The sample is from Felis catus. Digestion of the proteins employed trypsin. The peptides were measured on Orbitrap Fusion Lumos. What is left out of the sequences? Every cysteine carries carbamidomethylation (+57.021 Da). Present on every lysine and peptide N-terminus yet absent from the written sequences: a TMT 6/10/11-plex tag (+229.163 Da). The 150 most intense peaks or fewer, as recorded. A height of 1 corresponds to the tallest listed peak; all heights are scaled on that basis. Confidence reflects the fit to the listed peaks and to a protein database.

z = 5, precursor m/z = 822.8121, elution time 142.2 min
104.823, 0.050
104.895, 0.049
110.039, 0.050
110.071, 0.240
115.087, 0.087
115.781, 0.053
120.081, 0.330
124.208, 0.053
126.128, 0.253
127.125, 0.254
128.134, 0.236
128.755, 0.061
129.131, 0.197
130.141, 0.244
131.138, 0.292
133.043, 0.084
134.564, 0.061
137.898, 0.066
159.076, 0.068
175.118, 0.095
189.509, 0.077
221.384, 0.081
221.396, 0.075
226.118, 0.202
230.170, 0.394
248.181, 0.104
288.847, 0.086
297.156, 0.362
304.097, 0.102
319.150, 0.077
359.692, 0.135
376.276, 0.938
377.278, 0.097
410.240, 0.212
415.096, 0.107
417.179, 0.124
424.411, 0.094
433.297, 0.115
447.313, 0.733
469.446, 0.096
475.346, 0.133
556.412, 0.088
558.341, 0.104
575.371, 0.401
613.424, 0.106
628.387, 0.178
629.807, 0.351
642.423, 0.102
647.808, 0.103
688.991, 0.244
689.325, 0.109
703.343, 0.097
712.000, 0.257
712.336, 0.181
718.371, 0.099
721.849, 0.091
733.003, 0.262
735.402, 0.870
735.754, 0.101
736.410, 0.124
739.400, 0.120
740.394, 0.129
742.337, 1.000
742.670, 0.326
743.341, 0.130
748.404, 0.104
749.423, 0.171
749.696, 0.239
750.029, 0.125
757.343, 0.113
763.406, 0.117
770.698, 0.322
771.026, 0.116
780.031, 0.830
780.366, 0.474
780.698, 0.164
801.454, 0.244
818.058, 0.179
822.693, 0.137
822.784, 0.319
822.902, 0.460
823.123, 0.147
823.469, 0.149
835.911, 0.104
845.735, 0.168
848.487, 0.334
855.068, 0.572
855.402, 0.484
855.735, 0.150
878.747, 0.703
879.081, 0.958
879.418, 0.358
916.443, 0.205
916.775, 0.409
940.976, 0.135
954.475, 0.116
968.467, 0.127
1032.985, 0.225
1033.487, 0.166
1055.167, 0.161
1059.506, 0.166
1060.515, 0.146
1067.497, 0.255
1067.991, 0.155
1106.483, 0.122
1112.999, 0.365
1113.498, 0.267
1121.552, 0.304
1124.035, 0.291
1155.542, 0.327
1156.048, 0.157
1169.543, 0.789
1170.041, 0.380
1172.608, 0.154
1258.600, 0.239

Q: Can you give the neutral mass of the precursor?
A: Evaluating 5 × (m/z − 1.00728) gives 4109.024 Da.

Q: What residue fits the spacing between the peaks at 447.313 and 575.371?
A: The gap comes to 128.058. The residue that fits is glutamine (Q), residue mass 128.059.

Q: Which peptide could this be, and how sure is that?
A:
* AIVDCGFEHPSEVQHECIPQAILGMDVLCQAK (prob. 99%)

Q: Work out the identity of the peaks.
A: 110.071 (imm H), 120.081 (imm F), 126.128 (reporter), 127.125 (reporter), 128.134 (reporter), 129.131 (reporter), 130.141 (reporter), 131.138 (reporter), 133.043 (imm C(cam)), 226.118 (int PQ), 230.170 (cleaved tag), 297.156 (int PQA), 304.097 (int GMD), 359.692 (y4-NH3²⁺), 376.276 (y1), 377.278 (y1 13C), 410.240 (int IPQA), 417.179 (int LGMD), 447.313 (y2), 558.341 (y3-NH3), 575.371 (y3), 628.387 (b4), 629.807 (b9²⁺), 688.991 (b16³⁺), 689.325 (b16³⁺ 13C), 718.371 (y4-NH3), 721.849 (b11²⁺), 735.402 (y4), 736.410 (y4 13C), 742.337 (b17³⁺), 742.670 (b17³⁺ 13C), 780.031 (b18³⁺), 780.366 (b18³⁺ 13C), 780.698 (b18³⁺ 13C2), 835.911 (b13²⁺), 848.487 (y5), 855.068 (b20³⁺), 855.402 (b20³⁺ 13C), 855.735 (b20³⁺ 13C2), 878.747 (b21³⁺), 879.081 (b21³⁺ 13C), 879.418 (b21³⁺ 13C2), 916.443 (b22³⁺), 916.775 (b22³⁺ 13C), 968.467 (b15²⁺), 1032.985 (b16²⁺), 1033.487 (b16²⁺ 13C), 1055.167 (b26³⁺), 1112.999 (b17²⁺), 1113.498 (b17²⁺ 13C), 1121.552 (b8), 1169.543 (b18²⁺), 1170.041 (b18²⁺ 13C), 1258.600 (b9)

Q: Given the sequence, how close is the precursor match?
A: The calculated value is m/z 822.8122, and the resulting error is -0.2 ppm.